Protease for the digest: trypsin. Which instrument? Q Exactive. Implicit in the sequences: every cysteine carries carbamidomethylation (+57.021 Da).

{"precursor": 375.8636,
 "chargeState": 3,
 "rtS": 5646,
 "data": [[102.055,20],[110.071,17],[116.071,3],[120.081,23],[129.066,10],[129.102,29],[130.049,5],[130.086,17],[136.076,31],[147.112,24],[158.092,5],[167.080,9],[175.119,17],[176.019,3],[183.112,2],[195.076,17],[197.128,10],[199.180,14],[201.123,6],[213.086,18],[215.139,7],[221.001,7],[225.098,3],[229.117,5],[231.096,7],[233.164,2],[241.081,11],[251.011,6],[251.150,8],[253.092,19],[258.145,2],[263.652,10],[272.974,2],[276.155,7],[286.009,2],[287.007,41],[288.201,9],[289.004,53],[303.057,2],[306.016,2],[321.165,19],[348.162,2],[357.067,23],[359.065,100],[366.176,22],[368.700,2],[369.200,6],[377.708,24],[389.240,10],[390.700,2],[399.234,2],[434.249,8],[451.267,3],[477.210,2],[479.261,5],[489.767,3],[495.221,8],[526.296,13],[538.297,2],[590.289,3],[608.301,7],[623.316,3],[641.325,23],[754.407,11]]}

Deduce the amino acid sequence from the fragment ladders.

The neutral mass is 1124.569 Da for the 3+ precursor at m/z 375.8636.

y-ion ladder, read starting at the C-terminus, from H2O plus a proton (19.018):
y1 147.112: +128.094 = K
y2 276.155: +129.043 = E
y3 389.240: +113.085 = L/I
y4 526.296: +137.056 = H
y5 641.325: +115.029 = D
y6 754.407: +113.082 = L/I
The last y ion falls 371.17 short of MH+, which corresponds to a gap (residues unknown)

Combined: <gap 371.17>LDHLEK. These steps give only the mass of each gap. L is written for L/I.

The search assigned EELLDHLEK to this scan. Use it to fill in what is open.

The gap of 371.17 is EEL, calculated 371.169.
Whole peptide: calculated 1124.571 Da, measured 1124.569.

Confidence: high, 99%
Annotated peaks: y1-H2O (129.102), y1 (147.112), y6 2+ (377.708), y5 (641.325), internal-LDH (366.176), a1 (102.055), y5 2+ (321.165), y1-NH3 (130.086), imm(H) (110.071), y4 (526.296), y6 (754.407), b2-H2O (241.081), y4 2+ (263.652), y3 (389.240), y7 2+ (434.249), internal-DHLE (495.221), a2 (231.096), y2 (276.155), internal-LLDH (479.261), y8-H2O 2+ (489.767), y5-H2O (623.316), y2-H2O (258.145), y6-H2O 2+ (368.700)